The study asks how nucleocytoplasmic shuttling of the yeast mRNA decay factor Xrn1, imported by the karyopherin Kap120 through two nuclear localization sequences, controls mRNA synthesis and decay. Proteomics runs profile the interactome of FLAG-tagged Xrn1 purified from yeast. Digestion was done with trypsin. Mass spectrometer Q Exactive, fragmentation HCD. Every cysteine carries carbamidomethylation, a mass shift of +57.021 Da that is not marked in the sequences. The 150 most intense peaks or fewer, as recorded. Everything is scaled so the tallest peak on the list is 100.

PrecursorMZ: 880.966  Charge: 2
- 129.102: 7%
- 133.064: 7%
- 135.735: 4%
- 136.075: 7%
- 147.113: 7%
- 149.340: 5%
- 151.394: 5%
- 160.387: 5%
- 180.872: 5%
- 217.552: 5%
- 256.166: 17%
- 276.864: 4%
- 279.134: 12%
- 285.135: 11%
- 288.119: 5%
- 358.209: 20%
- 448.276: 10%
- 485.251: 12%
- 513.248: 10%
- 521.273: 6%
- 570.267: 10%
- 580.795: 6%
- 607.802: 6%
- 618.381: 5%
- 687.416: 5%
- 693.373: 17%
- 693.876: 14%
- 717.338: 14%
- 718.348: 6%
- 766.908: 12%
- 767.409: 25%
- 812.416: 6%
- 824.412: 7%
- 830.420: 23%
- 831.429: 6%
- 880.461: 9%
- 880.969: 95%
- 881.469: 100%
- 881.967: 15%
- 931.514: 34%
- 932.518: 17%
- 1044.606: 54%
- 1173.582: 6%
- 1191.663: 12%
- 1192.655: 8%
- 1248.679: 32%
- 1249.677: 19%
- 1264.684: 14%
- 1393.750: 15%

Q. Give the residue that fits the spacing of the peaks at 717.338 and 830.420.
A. The difference is 113.082, which corresponds to leucine or isoleucine (L/I), residue mass 113.084.

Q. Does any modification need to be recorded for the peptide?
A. No, nothing to report.

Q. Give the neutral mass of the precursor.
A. Mass (neutral) 1759.917 Da, computed as (m/z − 1.00728) × 2.

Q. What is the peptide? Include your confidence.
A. LDFHGFLPSEAVSTLK
P(correct): 99%
Other contenders: none found

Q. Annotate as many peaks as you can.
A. 881.469 -> precursor++ M+1, 880.969 -> precursor++, 1044.606 -> y_10, 931.514 -> y_9, 1248.679 -> y_12, 830.420 -> b_7, 1249.677 -> y_12 M+1, 693.373 -> y_13++, 932.518 -> y_9 M+1, 881.967 -> precursor++ M+2, 717.338 -> b_6, 693.876 -> y_13++ M+1, 1191.663 -> y_11, 766.908 -> y_14++, 485.251 -> a_4, 285.135 -> FH internal, 448.276 -> y_4, 513.248 -> b_4, 570.267 -> b_5, 129.102 -> y_1-H2O, 147.113 -> y_1, 824.412 -> y_15++, 831.429 -> b_7 M+1, 607.802 -> b_11++, 812.416 -> b_7-H2O, 288.119 -> SEA internal, 618.381 -> y_6

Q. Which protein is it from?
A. Endonuclease CUE2 (CUE2, P36075), residues 347 to 362.

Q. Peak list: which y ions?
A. y1, y4, y6, y9, y10, y11, y12, y13, y14 and y15.